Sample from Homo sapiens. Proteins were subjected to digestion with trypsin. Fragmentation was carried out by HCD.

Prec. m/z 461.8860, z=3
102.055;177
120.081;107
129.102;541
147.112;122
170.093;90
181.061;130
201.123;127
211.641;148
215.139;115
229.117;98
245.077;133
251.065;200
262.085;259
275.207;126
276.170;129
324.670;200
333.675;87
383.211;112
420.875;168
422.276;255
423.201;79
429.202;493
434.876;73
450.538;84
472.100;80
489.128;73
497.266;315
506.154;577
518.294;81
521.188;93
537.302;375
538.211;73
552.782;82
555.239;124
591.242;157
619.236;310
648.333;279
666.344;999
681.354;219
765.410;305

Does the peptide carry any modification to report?
Yes, it bears oxidation on M2.

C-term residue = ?
K (lysine).

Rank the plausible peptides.
NM(ox)EDLVEDFKK
Conf.: near certain

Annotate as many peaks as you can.
102.055 Imm-E | 120.081 Imm-F | 129.102 y1-H2O+ | 147.112 y1+ | 201.123 internal DL-CO | 211.641 y3++ | 229.117 internal DL | 245.077 internal ED | 262.085 b2+ | 275.207 y2+ | 276.170 internal FK | 324.670 y5-H2O++ | 333.675 y5++ | 383.211 y6++ | 422.276 y3+ | 489.128 b4-NH3+ | 497.266 y8++ | 506.154 b4+ | 537.302 y4+ | 552.782 y9-H2O++ | 555.239 b5-CH4SO+ | 591.242 a5+ | 619.236 b5+ | 648.333 y5-H2O+ | 666.344 y5+ | 765.410 y6+

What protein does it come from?
Keratin, type II cytoskeletal 3 (KRT3, P12035), residues 278 to 288.

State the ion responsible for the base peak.
You are looking at y5+ at m/z 666.344, which corresponds to the last 5 residues (EDFKK), charge 1+.